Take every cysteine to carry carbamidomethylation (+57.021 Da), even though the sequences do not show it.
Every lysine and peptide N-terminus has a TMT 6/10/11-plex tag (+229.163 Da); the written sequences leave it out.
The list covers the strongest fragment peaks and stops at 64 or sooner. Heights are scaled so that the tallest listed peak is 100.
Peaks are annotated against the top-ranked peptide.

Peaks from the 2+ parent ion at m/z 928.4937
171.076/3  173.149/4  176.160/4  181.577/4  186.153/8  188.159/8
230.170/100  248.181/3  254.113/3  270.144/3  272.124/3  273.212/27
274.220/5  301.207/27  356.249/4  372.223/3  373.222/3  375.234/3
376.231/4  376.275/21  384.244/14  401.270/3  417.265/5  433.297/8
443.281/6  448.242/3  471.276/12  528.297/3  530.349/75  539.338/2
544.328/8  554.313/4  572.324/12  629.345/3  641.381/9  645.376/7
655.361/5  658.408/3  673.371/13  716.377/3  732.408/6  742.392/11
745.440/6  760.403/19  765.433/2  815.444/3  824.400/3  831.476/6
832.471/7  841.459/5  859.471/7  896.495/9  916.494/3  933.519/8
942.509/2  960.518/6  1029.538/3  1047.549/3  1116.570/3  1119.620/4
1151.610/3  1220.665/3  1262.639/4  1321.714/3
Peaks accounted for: [(376.275, "y_1 +K"), (433.297, "y_2 +G"), (530.349, "y_3 +P"), (658.408, "y_4 +Q"), (745.440, "y_5 +S"), (832.471, "y_6 +S"), (933.519, "y_7 +T"), (1119.620, "y_9 +SV"), (1220.665, "y_10 +T"), (1321.714, "y_11 +T"), (301.207, "b_1 +A"), (448.242, "b_2 +M[+15.9949]"), (824.400, "b_6"), (641.381, "y_4-NH3"), (815.444, "y_6-NH3"), (916.494, "y_7-NH3"), (384.244, "b_2-CH4SO"), (471.276, "b_3-CH4SO"), (572.324, "b_4-CH4SO"), (673.371, "b_5-CH4SO"), (760.403, "b_6-CH4SO"), (859.471, "b_7-CH4SO"), (960.518, "b_8-CH4SO"), (1047.549, "b_9-CH4SO"), (1262.639, "b_11-CH4SO"), (273.212, "a_1"), (896.495, "p-CH4SO²⁺"), (230.170, "cleaved tag")]
Shortlist:
1. AM[+15.9949]STTSVTSSQPGK [0.99]
Mods: oxidation on M2
Calculated monoisotopic mass: 1854.9763 Da
Error: -1.8 ppm
Matched intensity: 72%
Bond coverage: 13 of 13
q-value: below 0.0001
Precursor neutral mass: 1854.973 Da
Residues whose order the peaks leave open: none

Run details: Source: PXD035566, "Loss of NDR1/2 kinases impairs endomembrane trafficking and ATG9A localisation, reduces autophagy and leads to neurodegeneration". The sample comes from Mus musculus. Experimental condition: strain: C57BL/6J background; material: hippocampus; time: postnatal day 20; extract: total proteome (phospho-enrichment flow-through), high-pH reversed-phase fraction; tmt mix: 5 control and 5 Ndr1/2 double knockout hippocampi; fraction: high-pH fraction 4. The digest was prepared with trypsin. The measurements used Orbitrap Eclipse as the mass spectrometer and HCD for fragmentation.